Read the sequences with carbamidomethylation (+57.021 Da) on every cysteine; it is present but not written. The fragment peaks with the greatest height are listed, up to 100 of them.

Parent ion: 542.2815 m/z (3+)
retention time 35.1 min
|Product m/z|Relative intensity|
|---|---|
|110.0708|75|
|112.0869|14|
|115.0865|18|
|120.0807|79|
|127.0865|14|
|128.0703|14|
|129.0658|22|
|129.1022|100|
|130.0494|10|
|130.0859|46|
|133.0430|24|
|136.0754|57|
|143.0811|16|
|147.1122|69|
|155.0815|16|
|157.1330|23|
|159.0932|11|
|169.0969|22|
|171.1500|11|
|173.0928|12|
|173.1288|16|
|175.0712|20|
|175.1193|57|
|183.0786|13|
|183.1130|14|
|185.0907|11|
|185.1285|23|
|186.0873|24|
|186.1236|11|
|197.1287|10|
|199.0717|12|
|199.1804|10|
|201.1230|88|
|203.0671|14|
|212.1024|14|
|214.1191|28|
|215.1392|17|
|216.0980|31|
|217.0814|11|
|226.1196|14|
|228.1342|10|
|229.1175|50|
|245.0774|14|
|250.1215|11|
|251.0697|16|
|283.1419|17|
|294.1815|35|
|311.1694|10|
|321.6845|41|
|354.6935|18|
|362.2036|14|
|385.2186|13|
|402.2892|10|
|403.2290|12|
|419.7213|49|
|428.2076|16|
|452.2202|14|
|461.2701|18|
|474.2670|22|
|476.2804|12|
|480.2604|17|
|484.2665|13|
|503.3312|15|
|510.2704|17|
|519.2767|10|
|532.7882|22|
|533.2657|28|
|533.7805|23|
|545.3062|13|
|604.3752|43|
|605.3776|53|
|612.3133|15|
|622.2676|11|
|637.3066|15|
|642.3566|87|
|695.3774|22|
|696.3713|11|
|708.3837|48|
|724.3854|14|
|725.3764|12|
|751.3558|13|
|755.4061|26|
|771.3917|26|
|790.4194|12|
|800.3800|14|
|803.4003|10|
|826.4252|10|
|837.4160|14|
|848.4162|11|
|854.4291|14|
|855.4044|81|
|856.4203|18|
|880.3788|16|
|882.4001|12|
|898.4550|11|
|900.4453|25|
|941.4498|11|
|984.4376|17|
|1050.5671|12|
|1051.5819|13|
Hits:
1. GAGAAAAAALEEPAAAGQK (almost certain, 99%)
Modified residues: none; Chemical formula: C68H113N21O25; Backbone bonds with an ion: 10 of 18; From protein: Diacylglycerol kinase iota (Dgki, D3YWQ0); Protein positions: 89-107
Interpreted peaks:
129.1022  y1-H2O
642.3566  y7
147.1122  y1
130.0859  y1-NH3
321.6845  y7(2+)
771.3917  y8
900.4453  y9
186.0873  b3
533.7805  y11-H2O(2+)
129.0658  b2
474.2670  y5
612.3133  b9
854.4291  b11
452.2202  b7-H2O
385.2186  y4-H2O
545.3062  y6
403.2290  y4

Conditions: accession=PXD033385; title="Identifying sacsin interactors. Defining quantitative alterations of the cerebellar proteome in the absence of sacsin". Organisms in this study: Homo sapiens and Mus musculus. Experimental condition: strain: C57BL/6; material: cerebellum; genotype: Sacs knockout; extract: whole tissue lysate (8 M urea); method: Orbitrap Exploris 480. Digestion of the proteins employed trypsin. Fragmentation technique: HCD.